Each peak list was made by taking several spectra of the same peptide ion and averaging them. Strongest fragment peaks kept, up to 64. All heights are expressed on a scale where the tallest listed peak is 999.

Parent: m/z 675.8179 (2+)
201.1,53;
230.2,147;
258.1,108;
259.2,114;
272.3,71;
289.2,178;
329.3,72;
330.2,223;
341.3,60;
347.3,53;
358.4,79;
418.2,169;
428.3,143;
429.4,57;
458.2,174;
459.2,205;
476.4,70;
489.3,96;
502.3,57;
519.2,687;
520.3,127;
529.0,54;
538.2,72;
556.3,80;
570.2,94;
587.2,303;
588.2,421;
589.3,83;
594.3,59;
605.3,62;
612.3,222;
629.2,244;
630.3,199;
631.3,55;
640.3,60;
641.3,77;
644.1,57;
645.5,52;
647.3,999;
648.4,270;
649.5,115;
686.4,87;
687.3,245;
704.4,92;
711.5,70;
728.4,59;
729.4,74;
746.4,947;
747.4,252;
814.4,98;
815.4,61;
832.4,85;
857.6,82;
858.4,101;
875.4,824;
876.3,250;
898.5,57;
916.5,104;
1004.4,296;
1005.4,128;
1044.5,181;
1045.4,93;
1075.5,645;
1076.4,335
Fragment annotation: y2+ 289.2; y3+ 418.2; y4+ 519.2; y5+ 647.3; y6+ 746.4; y7+ 875.4; y8+ 1004.4; y9+ 1075.5; y9++ 538.2; b3+ 347.3; b4+ 476.4; b5+ 605.3; b6+ 704.4; b7+ 832.4; y4-NH3+ 502.3; y6-H2O+ 728.4; y6-NH3+ 729.4; y7-NH3+ 858.4; b2-H2O+ 258.1; b2-NH3+ 259.2; b3-H2O+ 329.3; b3-NH3+ 330.2; b4-H2O+ 458.2; b4-NH3+ 459.2; b5-H2O+ 587.2; b5-NH3+ 588.2; b6-H2O+ 686.4; b6-NH3+ 687.3; b7-H2O+ 814.4; b9-H2O+ 1044.5; y4+ isotope 520.3; b5-NH3+ isotope 589.3; y5+ isotope 648.4; y6+ isotope 747.4; y7+ isotope 876.3; y8+ isotope 1005.4; y9+ isotope 1076.4
ID: QFAEEVQTENR (99%)
Modified residues: none
Elemental formula: C56H87N17O22
Calculated mass: 1349.6212 Da
Protein: Bifunctional uridylyltransferase/uridylyl-removing enzyme (glnD, P27249)
Species: Escherichia coli

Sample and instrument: The sample was taken from Escherichia coli. The technique used to fragment the peptides was CID. Low-resolution MS/MS; allow 0.5 m/z on fragment masses.